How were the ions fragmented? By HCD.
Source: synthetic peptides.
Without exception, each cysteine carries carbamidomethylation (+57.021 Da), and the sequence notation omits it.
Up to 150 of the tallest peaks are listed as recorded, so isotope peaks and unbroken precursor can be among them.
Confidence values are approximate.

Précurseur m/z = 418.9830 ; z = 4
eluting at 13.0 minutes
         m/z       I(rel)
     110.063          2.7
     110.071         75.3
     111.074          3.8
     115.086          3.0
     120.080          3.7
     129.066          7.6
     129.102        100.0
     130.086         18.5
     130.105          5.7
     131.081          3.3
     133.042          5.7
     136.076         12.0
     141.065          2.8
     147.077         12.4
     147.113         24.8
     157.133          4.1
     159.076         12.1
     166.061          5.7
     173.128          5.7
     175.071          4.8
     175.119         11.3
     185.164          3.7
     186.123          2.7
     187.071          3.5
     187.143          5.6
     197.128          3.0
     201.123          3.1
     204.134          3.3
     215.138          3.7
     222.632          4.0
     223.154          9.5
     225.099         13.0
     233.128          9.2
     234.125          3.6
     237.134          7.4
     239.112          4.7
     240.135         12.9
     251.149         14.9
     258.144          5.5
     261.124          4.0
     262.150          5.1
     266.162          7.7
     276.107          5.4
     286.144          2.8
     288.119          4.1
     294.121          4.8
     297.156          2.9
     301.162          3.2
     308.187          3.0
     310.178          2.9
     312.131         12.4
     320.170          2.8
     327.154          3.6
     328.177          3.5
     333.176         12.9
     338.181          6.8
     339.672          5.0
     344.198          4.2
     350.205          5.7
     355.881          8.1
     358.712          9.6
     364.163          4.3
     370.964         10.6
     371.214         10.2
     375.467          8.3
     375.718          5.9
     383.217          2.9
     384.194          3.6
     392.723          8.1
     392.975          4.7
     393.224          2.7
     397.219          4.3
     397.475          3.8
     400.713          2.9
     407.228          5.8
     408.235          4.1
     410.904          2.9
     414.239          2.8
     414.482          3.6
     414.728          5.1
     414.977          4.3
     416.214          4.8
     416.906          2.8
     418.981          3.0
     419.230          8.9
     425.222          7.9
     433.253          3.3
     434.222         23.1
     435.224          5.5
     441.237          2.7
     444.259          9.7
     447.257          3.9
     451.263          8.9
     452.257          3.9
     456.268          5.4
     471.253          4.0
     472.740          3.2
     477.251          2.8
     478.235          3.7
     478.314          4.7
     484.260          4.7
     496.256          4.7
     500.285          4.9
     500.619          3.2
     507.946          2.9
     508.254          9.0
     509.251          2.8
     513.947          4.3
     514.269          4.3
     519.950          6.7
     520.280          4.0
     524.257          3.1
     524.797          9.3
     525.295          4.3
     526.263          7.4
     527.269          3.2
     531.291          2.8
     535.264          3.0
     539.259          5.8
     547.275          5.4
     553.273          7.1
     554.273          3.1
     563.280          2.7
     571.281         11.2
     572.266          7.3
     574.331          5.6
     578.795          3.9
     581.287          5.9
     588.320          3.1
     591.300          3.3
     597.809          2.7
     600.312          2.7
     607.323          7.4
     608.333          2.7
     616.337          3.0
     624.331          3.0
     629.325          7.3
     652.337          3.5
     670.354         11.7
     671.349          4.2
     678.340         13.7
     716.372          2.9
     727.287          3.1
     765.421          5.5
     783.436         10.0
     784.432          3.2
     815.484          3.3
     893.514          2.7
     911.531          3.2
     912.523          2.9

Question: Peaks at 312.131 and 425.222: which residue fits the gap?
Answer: The separation is 113.091, consistent with leucine or isoleucine (L/I) at residue mass 113.084.

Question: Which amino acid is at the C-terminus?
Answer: Lysine, K.

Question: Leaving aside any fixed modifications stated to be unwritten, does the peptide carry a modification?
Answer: No modification to report.

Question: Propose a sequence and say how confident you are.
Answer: SSHLTVHKIVHTGEK 0.99

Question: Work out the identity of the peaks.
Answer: 147.113 y1, 333.176 y3, 434.222 y4, 571.281 y5, 286.144 y5++, 670.354 y6, 783.436 y7, 911.531 y8, 456.268 y8++, 524.797 y9++, 350.205 y9+++, 574.331 y10++, 383.217 y10+++, 416.906 y11+++, 500.285 y13+++, 375.467 y13++++, 175.071 b2, 312.131 b3, 425.222 b4, 526.263 b5, 129.102 y1-H2O, 130.086 y1-NH3, 258.144 y2-H2O, 416.214 y4-H2O, 553.273 y5-H2O, 652.337 y6-H2O, 765.421 y7-H2O, 893.514 y8-H2O, 447.257 y8-H2O++, 616.337 y11-NH3++, 294.121 b3-H2O, 508.254 b5-H2O, 607.323 b6-H2O, 147.077 a2, 397.219 a4, 414.482 precursor-H2O++++, 414.728 precursor-NH3++++, 418.981 precursor++++, 288.119 internal TGE, 320.170 internal SHL-H2O, 338.181 internal SHL, 451.263 internal HLTV, 478.314 internal VHKI, 110.071 H immonium, 111.074 H immonium isotope, 130.105 y1-H2O isotope, 375.718 y13++++ isotope, 414.977 precursor-NH3++++ isotope, 435.224 y4 isotope, 500.619 y13+++ isotope, 525.295 y9++ isotope, 527.269 b5 isotope, 554.273 y5-H2O isotope, 784.432 y7 isotope